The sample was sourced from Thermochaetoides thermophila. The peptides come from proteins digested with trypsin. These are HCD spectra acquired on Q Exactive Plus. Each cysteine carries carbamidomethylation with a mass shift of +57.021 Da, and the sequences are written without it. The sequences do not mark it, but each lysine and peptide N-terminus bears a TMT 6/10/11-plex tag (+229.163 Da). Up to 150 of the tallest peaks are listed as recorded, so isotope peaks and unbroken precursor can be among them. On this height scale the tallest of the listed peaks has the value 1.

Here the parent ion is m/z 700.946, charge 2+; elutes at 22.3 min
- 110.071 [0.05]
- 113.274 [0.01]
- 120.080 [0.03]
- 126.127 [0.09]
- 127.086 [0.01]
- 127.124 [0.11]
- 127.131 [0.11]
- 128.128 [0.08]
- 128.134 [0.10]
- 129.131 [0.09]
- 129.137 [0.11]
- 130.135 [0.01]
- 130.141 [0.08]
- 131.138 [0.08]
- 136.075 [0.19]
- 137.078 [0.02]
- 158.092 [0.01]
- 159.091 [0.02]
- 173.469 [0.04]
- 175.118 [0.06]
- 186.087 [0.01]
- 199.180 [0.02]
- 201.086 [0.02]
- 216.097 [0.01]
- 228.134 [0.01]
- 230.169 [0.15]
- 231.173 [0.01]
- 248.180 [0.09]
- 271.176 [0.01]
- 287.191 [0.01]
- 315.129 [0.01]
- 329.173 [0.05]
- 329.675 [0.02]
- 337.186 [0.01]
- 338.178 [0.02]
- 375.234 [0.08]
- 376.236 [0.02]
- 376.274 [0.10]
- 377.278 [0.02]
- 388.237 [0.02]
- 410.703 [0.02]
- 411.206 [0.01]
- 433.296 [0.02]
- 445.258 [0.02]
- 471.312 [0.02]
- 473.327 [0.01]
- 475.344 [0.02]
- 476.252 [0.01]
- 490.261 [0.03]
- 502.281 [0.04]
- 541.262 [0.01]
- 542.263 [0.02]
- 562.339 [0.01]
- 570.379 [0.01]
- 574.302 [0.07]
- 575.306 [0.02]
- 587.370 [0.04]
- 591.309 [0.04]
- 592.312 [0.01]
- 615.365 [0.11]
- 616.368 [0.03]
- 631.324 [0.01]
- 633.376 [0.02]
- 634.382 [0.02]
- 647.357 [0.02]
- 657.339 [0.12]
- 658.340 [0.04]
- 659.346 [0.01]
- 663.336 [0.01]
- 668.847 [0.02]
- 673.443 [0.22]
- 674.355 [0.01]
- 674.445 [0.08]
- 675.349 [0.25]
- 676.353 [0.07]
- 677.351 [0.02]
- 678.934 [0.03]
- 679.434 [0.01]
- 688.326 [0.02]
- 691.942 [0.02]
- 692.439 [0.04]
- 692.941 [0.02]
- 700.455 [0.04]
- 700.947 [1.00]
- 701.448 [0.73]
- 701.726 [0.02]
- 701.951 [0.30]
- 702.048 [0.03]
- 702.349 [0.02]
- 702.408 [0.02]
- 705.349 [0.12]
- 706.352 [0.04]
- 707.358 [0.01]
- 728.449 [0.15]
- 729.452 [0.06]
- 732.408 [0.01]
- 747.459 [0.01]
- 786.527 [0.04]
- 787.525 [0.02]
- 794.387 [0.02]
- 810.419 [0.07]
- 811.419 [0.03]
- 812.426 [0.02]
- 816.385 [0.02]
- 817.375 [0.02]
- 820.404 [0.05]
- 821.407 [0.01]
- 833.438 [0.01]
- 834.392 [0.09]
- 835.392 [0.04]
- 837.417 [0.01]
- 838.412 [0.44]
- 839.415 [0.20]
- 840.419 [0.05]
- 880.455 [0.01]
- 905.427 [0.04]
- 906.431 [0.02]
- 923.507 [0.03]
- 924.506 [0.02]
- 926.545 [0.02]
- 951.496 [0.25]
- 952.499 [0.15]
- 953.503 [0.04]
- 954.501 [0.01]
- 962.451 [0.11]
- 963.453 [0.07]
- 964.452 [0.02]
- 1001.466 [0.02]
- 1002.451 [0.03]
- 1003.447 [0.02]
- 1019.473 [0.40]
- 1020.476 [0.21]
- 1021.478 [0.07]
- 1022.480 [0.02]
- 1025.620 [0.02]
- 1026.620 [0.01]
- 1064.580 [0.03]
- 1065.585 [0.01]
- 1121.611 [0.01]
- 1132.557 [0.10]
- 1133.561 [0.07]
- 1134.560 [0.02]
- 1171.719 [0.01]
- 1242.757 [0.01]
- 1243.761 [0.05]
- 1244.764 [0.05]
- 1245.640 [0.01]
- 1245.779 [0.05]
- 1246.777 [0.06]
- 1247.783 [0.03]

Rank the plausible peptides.
GTNLLPTVK (almost certain, 99%)

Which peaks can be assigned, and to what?
376.274 y1 +K, 475.344 y2 +V, 673.443 y4 +PT, 786.527 y5 +L, 287.191 b1 +G, 388.237 b2 +T, 502.281 b3 +N, 615.365 b4 +L, 728.449 b5 +L, 926.545 b7 +PT, 1025.620 b8 +V, 587.370 a4, 700.455 a5, 691.942 parent-H2O^2+, 692.439 parent-NH3^2+, 700.947 parent^2+, 230.169 whole tag, 126.127 reporter, 127.124 reporter, 127.131 reporter, 128.128 reporter, 128.134 reporter, 129.131 reporter, 129.137 reporter, 130.135 reporter, 130.141 reporter, 131.138 reporter, 231.173 whole tag isotope, 377.278 y1 isotope, 616.368 b4 isotope, 674.445 y4 isotope, 692.941 parent-NH3^2+ isotope, 701.448 parent^2+ isotope, 701.951 parent^2+ 2nd isotope, 729.452 b5 isotope, 787.525 y5 isotope, 1026.620 b8 isotope